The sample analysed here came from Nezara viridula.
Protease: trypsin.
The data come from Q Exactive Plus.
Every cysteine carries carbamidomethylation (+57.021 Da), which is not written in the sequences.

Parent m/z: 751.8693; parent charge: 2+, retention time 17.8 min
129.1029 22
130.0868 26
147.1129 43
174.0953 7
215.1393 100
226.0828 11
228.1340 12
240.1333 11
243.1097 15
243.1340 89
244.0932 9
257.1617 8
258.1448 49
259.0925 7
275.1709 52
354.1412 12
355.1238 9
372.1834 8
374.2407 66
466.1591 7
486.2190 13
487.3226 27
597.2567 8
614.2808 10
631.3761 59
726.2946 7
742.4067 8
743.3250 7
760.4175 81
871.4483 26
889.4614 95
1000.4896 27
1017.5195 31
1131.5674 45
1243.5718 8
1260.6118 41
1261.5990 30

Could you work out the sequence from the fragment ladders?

Since the precursor at m/z 751.8693 has charge 2+, its neutral mass is 1501.724 Da.

Reading the y ions from the C-terminus, with water plus a proton (19.018) as the start:
y1 147.1129: +128.0951 = K
y2 275.1709: +128.0580 = Q
y3 374.2407: +99.0698 = V
y4 487.3226: +113.0819 = L/I
y6 631.3761: +144.0535 = a mass that would fit G + S
y7 760.4175: +129.0414 = E
y8 889.4614: +129.0439 = E
y9 1017.5195: +128.0581 = Q
y10 1131.5674: +114.0479 = N
y11 1260.6118: +129.0444 = E
Step from the last y ion to MH+: 242.12 = a mass that would fit E + L/I, or K + N, or N + Q

Series: b; read from: N-terminus; start: a proton (1.007):
b2 243.1340: +242.1267 = a mass that would fit E + L/I, or K + N
b4 486.2190: +243.0850 = a mass that would fit D + Q, or E + N, or G + W
b5 614.2808: +128.0618 = Q
b6 743.3250: +129.0442 = E

Reading, N- to C-terminus: <242.1267>ENQEE<144.0535>LVQK (unresolved stretches are given as masses). Read L as L or I.

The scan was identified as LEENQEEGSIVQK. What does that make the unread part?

The gap of 242.1267 is LE, calculated 242.127.
The gap of 144.0535 is GS, calculated 144.053.
Total: 1501.726 Da calculated, 1501.724 Da from the precursor.

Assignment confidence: almost certain, 99%
Fragment ions: {"129.10": "y1-H2O", "130.09": "y1-NH3", "147.11": "y1", "215.14": "a2", "226.08": "int EN-H2O", "228.13": "int VQ", "243.11": "int NQ", "243.13": "b2", "244.09": "int EN", "257.16": "y2-H2O", "258.14": "y2-NH3", "259.09": "int EE", "275.17": "y2", "374.24": "y3", "486.22": "b4", "487.32": "y4", "597.26": "b5-NH3", "614.28": "b5", "631.38": "y6", "726.29": "b6-NH3", "742.41": "y7-H2O", "743.33": "b6", "760.42": "y7", "871.45": "y8-H2O", "889.46": "y8", "1000.49": "y9-NH3", "1017.52": "y9", "1131.57": "y10", "1243.57": "y11-NH3", "1260.61": "y11"}